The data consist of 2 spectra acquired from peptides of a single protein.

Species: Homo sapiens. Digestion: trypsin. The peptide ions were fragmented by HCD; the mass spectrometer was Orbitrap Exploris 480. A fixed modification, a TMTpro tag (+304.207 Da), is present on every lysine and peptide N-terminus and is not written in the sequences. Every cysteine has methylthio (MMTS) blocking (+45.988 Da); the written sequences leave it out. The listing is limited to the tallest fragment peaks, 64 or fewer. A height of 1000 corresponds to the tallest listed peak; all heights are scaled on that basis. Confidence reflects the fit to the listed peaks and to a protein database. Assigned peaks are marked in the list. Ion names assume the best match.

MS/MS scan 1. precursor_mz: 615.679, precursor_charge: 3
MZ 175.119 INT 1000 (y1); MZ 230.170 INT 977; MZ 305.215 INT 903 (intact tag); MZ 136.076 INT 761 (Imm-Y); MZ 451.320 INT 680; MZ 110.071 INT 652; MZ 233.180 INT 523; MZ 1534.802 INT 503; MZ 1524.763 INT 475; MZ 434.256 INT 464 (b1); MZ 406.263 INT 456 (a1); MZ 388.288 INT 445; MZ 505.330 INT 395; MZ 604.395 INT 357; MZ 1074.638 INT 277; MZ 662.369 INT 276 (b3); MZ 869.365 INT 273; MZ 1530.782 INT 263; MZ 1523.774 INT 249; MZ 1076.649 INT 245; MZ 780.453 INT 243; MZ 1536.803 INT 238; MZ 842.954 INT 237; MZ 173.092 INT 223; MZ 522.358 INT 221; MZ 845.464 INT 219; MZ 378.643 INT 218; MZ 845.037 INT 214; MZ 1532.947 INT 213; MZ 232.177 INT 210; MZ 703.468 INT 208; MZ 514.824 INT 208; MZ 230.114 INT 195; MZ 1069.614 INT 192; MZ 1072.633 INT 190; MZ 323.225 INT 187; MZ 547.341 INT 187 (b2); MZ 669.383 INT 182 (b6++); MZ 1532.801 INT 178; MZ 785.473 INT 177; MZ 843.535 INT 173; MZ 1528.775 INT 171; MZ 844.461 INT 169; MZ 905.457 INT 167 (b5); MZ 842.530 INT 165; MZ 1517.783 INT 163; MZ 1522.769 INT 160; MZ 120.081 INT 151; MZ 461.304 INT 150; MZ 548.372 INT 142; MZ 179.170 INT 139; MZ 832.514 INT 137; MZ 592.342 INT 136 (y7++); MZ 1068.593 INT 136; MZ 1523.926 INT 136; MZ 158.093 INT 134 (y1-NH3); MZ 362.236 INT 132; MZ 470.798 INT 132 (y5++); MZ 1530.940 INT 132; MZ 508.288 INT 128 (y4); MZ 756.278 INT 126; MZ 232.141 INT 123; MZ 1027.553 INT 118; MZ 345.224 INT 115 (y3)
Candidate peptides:
* EIDQDKYAVR 99%

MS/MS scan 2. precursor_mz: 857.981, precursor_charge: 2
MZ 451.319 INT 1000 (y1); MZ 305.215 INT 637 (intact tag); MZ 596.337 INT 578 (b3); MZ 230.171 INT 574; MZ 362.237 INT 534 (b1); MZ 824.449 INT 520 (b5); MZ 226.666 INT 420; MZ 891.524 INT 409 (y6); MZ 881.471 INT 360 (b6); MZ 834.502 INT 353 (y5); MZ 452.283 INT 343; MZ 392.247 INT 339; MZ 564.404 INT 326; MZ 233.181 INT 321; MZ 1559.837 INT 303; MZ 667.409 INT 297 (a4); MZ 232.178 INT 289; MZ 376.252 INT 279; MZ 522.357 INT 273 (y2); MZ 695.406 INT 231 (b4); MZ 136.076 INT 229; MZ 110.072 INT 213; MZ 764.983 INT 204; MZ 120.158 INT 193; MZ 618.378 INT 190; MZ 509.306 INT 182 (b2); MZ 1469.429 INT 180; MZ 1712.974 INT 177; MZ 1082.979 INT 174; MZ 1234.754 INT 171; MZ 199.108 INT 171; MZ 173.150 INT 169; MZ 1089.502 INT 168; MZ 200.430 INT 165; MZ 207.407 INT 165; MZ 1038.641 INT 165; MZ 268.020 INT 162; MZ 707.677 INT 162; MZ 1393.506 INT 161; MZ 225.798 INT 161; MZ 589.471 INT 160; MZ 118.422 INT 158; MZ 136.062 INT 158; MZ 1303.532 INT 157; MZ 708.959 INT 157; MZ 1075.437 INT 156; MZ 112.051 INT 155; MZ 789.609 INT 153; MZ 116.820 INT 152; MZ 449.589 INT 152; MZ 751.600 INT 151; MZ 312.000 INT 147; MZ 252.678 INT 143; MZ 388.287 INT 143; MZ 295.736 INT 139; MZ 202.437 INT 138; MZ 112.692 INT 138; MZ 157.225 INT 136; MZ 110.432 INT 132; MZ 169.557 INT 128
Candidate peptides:
* GFSVEGPSQAK 99%

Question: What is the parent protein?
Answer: Filamin-A (FLNA, P21333).